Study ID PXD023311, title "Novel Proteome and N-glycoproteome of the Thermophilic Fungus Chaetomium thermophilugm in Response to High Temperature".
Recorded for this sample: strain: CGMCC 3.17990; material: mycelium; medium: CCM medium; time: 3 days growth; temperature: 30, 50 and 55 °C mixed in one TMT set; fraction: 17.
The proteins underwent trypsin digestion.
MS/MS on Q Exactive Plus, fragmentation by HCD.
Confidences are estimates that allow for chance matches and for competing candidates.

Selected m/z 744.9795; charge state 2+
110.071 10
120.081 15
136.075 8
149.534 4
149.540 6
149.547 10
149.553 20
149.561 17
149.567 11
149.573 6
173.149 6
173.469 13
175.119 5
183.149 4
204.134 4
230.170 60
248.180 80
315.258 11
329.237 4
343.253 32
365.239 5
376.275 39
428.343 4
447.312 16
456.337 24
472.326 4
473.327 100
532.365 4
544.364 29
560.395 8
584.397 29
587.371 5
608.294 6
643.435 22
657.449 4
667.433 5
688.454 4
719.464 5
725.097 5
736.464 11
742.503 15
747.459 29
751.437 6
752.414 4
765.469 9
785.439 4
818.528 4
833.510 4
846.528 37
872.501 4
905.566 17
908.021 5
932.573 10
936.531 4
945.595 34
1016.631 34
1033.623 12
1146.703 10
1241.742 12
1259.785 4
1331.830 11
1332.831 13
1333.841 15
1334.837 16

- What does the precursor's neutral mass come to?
  Result 1487.944 Da; calc: (m/z − 1.00728) × 2.

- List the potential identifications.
  #1 (+229.16)-LLQYVVAPK(+229.16) [99%]

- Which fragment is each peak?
  136.08 imm. Y, 230.17 intact tag, 315.26 a1, 343.25 b1, 376.28 y1, 428.34 a2, 456.34 b2, 473.33 y2, 544.36 y3, 584.40 b3, 643.44 y4, 719.46 a4, 736.46 p-NH3++, 742.50 y5, 747.46 b4, 818.53 a5, 846.53 b5, 905.57 y6, 945.60 b6, 1016.63 b7, 1033.62 y7, 1146.70 y8

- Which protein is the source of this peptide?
  Putative sit4-associating protein (CTHT_0020230, G0S399, Chaetomium thermophilum), residues 58 to 66.

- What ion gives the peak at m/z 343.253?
  The peak at m/z 343.253 belongs to b1, i.e. the first residue (L), charge 1+.